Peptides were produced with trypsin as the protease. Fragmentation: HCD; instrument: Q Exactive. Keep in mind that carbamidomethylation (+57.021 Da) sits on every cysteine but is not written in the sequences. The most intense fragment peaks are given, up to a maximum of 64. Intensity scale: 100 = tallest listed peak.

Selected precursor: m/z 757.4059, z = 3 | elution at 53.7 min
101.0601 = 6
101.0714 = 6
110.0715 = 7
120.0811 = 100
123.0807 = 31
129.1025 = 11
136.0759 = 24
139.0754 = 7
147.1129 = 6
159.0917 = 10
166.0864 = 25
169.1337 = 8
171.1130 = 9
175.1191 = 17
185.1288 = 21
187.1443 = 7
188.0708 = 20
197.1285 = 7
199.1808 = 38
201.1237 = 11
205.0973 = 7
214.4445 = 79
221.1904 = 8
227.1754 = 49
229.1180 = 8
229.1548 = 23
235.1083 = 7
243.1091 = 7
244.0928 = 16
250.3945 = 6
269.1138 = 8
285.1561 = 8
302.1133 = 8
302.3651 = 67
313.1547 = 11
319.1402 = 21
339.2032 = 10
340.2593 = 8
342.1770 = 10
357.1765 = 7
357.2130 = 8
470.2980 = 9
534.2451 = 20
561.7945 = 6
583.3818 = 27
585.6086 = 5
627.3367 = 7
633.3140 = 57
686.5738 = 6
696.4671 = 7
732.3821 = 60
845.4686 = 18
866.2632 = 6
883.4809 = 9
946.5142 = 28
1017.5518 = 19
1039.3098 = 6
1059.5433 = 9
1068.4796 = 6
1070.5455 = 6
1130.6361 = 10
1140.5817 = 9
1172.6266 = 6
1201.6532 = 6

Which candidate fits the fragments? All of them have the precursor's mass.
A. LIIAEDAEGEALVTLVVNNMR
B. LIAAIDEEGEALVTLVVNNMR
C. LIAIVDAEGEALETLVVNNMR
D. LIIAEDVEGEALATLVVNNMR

LIIAEDVEGEALATLVVNNMR, listed as D. Matched b and y ions per candidate: 8 for A, 7 for B, 7 for C and 12 for D.

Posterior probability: 0.99
Peak annotations: y1 +R at 175.1191, y4 +NNM at 534.2451, y5 +V at 633.3140, y6 +V at 732.3821, y7 +L at 845.4686, y8 +T at 946.5142, y9 +A at 1017.5518, y10 +L at 1130.6361, b2 +LI at 227.1754, b3 +I at 340.2593, b8 at 883.4809, b11 +GEA at 1140.5817, y20-NH3++ at 1070.5455, a2 at 199.1808, internal ALAT at 357.2130